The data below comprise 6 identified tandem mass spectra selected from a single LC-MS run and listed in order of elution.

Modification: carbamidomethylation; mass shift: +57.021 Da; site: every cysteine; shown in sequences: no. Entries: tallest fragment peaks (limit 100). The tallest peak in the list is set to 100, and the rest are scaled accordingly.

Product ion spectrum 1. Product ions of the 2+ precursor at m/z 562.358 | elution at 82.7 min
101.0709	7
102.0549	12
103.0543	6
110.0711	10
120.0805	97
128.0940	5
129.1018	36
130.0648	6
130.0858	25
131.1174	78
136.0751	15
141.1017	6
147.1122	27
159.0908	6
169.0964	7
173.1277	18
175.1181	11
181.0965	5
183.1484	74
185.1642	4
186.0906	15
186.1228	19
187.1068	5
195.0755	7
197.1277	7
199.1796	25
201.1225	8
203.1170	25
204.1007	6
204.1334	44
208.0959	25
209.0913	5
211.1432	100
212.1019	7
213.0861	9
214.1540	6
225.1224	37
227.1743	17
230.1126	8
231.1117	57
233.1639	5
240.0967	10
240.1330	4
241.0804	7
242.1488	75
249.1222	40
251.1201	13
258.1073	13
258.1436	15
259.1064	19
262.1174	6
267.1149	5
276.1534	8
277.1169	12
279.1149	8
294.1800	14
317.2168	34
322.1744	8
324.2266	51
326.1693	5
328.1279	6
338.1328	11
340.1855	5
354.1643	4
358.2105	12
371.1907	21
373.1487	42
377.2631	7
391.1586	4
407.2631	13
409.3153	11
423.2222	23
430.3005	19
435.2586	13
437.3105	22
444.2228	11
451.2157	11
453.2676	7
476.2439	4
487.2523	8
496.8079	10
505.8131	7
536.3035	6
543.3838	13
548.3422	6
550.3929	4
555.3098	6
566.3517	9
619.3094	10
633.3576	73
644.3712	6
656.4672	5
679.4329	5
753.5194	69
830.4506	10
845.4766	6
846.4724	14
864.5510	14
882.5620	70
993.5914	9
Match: LQEPLLILGK
Probability correct: 0.99
Mods: none
Source protein: Small ribosomal subunit protein uS9 (bma-rps-16, A0A0J9XMG4)
Taxon: Brugia malayi
Fragment assignments:
* 101.0709 = imm Q
* 102.0549 = imm E
* 129.1018 = y1-H2O
* 130.0858 = y1-NH3
* 147.1122 = y1
* 186.1228 = y2-H2O
* 187.1068 = y2-NH3
* 204.1334 = y2
* 214.1540 = a2
* 225.1224 = b2-NH3
* 242.1488 = b2
* 317.2168 = y3
* 322.1744 = int. EPL-H2O
* 324.2266 = int. PLL
* 340.1855 = int. EPL
* 354.1643 = b3-NH3
* 371.1907 = b3
* 377.2631 = y7^2+
* 430.3005 = y4
* 437.3105 = int. PLLI
* 451.2157 = b4-NH3
* 453.2676 = int. EPLL
* 496.8079 = y9-H2O^2+
* 505.8131 = y9^2+
* 543.3838 = y5
* 550.3929 = int. PLLIL
* 656.4672 = y6
* 753.5194 = y7
* 864.5510 = y8-H2O
* 882.5620 = y8
* 993.5914 = y9-NH3
Probably co-isolated: EFNVPLFEK, charge 2, m/z 561.80; its peaks: y2 276.1534, b2 277.1169, b3 391.1586, y3 423.2222, y4 536.3035, y5 633.3576, y7 846.4724

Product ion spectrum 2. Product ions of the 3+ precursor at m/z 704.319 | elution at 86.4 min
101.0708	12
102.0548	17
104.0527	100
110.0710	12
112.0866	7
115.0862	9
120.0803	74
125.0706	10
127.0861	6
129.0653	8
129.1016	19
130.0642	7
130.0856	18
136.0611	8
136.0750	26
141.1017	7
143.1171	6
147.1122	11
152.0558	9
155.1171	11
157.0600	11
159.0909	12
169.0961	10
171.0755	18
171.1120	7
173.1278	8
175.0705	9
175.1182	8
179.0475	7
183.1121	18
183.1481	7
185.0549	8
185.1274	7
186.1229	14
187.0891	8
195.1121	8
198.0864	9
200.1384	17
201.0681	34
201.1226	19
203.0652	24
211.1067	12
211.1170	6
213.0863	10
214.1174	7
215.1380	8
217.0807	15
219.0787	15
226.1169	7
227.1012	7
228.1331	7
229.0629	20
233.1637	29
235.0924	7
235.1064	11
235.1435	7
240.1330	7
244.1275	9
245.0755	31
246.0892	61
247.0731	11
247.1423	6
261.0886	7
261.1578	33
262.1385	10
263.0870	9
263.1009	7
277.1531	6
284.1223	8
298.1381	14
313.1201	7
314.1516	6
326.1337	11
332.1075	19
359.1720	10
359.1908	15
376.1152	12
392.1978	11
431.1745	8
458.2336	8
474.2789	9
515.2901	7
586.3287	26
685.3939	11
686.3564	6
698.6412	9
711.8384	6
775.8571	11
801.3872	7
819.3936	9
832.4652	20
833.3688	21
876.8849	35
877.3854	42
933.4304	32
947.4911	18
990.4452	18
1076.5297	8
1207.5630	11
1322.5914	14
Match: MNLSDEVDMEDFVARPDK
Probability correct: 0.99
Mods: none
Source protein: 26S proteasome subunit P45 family protein (Bma-rpt-3, A0A1P6BIG0)
Taxon: Brugia malayi
Fragment assignments:
* 102.0548 = imm E
* 104.0527 = imm M
* 112.0866 = imm R-NH3
* 120.0803 = imm F
* 129.1016 = y1-H2O
* 130.0856 = y1-NH3
* 147.1122 = y1
* 229.0629 = b2-NH3
* 244.1275 = y2-H2O
* 246.0892 = b2
* 262.1385 = y2
* 332.1075 = int. SDE
* 359.1720 = b3
* 359.1908 = y3
* 376.1152 = int. DME
* 431.1745 = int. SDEV
* 474.2789 = int. FVAR
* 515.2901 = y4
* 586.3287 = y5
* 685.3939 = y6
* 698.6412 = precursor-NH3^3+
* 775.8571 = y13^2+
* 832.4652 = y7
* 833.3688 = y14^2+
* 876.8849 = b15^2+
* 877.3854 = b15^2+ iso1
* 933.4304 = y16^2+
* 947.4911 = y8
* 990.4452 = y17^2+
* 1076.5297 = y9
* 1207.5630 = y10
* 1322.5914 = y11

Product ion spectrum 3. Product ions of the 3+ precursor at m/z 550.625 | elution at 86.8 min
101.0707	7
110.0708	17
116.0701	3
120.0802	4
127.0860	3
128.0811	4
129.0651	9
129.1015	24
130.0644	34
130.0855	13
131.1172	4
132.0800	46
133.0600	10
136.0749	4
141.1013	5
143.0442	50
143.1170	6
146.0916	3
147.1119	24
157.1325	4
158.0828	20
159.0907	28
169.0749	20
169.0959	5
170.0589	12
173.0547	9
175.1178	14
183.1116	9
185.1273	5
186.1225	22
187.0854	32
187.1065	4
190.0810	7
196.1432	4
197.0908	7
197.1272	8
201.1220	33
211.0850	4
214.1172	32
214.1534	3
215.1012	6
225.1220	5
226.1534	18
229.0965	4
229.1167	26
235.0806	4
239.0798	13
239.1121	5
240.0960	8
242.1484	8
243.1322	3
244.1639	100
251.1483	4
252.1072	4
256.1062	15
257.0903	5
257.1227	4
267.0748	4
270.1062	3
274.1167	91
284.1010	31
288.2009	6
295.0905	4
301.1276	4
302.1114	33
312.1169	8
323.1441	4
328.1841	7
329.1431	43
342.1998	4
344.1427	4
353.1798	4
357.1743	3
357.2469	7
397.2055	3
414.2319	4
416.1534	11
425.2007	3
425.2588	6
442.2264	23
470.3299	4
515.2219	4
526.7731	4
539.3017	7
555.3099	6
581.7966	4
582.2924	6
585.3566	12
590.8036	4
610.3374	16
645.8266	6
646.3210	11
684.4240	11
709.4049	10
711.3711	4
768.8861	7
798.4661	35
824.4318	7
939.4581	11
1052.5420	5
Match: IDIQQLDDVANHLR
Probability correct: 0.99
Mods: none
Source protein: Transketolase (bma-tkt-1, A0A0K0IYT1)
Taxon: Brugia malayi
Fragment assignments:
* 101.0707 = imm Q
* 110.0708 = imm H
* 175.1178 = y1
* 201.1220 = a2
* 229.1167 = b2
* 288.2009 = y2
* 342.1998 = b3
* 425.2588 = y3
* 526.7731 = y9^2+
* 539.3017 = y4
* 581.7966 = y10-H2O^2+
* 582.2924 = y10-NH3^2+
* 590.8036 = y10^2+
* 610.3374 = y5
* 645.8266 = y11-H2O^2+
* 646.3210 = y11-NH3^2+
* 709.4049 = y6
* 711.3711 = y12^2+
* 768.8861 = y13^2+
* 824.4318 = y7
* 939.4581 = y8
* 1052.5420 = y9

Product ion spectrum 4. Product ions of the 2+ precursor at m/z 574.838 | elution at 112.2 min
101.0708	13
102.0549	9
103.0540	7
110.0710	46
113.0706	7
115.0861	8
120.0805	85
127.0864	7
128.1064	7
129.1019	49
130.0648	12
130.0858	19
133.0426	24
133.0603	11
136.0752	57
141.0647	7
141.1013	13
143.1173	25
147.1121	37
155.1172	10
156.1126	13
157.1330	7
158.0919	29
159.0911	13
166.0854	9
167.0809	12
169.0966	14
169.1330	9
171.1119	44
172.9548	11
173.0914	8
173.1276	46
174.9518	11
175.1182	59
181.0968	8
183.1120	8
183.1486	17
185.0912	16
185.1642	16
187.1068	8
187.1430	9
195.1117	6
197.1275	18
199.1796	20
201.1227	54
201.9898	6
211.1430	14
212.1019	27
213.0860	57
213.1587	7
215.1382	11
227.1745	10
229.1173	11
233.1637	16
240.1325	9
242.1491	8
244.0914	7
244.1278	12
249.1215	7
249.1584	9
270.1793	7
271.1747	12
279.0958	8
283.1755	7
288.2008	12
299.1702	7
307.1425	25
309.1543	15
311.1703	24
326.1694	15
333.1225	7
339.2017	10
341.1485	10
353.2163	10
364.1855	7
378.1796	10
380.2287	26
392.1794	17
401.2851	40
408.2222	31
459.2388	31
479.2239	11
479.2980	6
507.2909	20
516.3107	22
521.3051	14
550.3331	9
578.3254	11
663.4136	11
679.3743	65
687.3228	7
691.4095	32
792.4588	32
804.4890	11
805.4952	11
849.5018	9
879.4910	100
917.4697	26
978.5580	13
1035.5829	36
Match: LGVSLYDIIR
Probability correct: 0.99
Mods: none
Source protein: arginine kinase (Bm4803, A0A0H5S1A6)
Taxon: Brugia malayi
Fragment assignments:
* 136.0752 = imm Y
* 143.1173 = a2
* 158.0919 = y1-NH3
* 171.1119 = b2
* 175.1182 = y1
* 244.1278 = int. GVS
* 270.1793 = b3
* 271.1747 = y2-NH3
* 288.2008 = y2
* 339.2017 = b4-H2O
* 364.1855 = int. SLY
* 392.1794 = int. LYD
* 401.2851 = y3
* 516.3107 = y4
* 679.3743 = y5
* 792.4588 = y6
* 879.4910 = y7
* 978.5580 = y8
* 1035.5829 = y9
Probably co-isolated: LPPNVVAIPDLLTACK, charge 3, m/z 574.33; its peaks: y1 147.1121, b2 211.1430, y2 307.1425, y3 378.1796, y4 479.2239, b5 521.3051, b7 691.4095, b8 804.4890, y8 917.4697

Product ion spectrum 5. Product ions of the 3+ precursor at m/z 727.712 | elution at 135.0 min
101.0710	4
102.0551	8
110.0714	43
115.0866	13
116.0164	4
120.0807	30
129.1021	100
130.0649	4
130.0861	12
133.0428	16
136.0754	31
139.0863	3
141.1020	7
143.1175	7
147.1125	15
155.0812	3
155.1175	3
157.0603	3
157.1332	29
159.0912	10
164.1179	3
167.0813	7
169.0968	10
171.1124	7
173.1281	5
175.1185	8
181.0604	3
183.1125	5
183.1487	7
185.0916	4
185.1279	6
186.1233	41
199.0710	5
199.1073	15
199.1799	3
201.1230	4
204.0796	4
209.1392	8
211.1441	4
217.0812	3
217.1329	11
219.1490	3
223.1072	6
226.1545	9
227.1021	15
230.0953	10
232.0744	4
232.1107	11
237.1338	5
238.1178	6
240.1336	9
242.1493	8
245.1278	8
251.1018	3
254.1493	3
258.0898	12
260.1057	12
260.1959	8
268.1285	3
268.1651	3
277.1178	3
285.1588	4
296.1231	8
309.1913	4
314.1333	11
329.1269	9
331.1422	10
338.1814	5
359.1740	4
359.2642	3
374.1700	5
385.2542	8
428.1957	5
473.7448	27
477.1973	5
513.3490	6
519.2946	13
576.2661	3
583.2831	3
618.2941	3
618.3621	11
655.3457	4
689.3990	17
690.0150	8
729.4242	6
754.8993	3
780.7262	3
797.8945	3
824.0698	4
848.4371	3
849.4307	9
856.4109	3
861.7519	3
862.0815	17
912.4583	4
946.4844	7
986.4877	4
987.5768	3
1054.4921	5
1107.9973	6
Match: IPFEWYLESSSLSEKPLR
Probability correct: 0.90
Mods: none
Source protein: BMA-NPP-12 (bma-npp-12, A0A0H5S8B8)
Taxon: Brugia malayi
Fragment assignments:
* 102.0551 = imm E
* 120.0807 = imm F
* 136.0754 = imm Y
* 159.0912 = imm W
* 175.1185 = y1
* 183.1487 = a2
* 211.1441 = b2
* 385.2542 = y3
* 513.3490 = y4
* 690.0150 = y17^3+
* 729.4242 = y6
* 754.8993 = y13^2+
* 912.4583 = y15^2+

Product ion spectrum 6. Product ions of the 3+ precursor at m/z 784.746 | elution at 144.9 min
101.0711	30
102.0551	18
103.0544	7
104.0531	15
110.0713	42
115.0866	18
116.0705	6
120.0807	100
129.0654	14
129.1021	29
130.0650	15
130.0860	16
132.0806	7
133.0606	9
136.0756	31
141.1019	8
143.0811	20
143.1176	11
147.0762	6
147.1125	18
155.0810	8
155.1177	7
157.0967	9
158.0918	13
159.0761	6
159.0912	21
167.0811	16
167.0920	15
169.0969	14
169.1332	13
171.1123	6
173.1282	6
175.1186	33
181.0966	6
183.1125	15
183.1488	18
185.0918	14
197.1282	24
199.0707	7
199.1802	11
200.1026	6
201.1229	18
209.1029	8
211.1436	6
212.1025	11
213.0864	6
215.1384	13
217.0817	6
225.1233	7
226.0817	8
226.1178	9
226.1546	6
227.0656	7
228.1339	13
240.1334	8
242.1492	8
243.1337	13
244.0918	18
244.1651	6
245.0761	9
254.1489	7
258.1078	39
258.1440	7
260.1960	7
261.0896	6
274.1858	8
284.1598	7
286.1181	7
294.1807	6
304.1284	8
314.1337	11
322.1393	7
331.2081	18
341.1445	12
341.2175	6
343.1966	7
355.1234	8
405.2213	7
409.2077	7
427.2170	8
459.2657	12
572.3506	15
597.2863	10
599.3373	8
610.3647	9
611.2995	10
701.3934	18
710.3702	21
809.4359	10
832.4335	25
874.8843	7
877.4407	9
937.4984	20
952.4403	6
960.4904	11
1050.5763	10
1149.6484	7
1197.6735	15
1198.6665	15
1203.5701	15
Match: VPSPSELVQIVDQQMELQGVR
Probability correct: 0.99
Mods: none
Source protein: Bm2609 (Bm2609, A0A0I9N8N9)
Taxon: Brugia malayi
Fragment assignments:
* 101.0711 = imm Q
* 102.0551 = imm E
* 104.0531 = imm M
* 158.0918 = y1-NH3
* 169.1332 = a2
* 175.1186 = y1
* 197.1282 = b2
* 274.1858 = y2
* 284.1598 = b3
* 314.1337 = int. PSE
* 331.2081 = y3
* 341.2175 = int. LVQ
* 427.2170 = int. PSEL
* 459.2657 = y4
* 572.3506 = y5
* 597.2863 = b6
* 611.2995 = int. PSPSEL
* 701.3934 = y6
* 710.3702 = b7
* 809.4359 = b8
* 832.4335 = y7
* 937.4984 = b9
* 960.4904 = y8
* 1050.5763 = b10
* 1149.6484 = b11
* 1203.5701 = y10

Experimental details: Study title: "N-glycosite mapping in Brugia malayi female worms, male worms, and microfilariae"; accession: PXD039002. The sample was prepared from Brugia malayi. Sample details: material: microfilariae; time: microfilariae; treatment: PNGase F deglycosylation in 18O water; extract: total tryptic peptides (no enrichment). The enzyme used for digestion was trypsin. Recorded with HCD fragmentation (instrument: Q Exactive).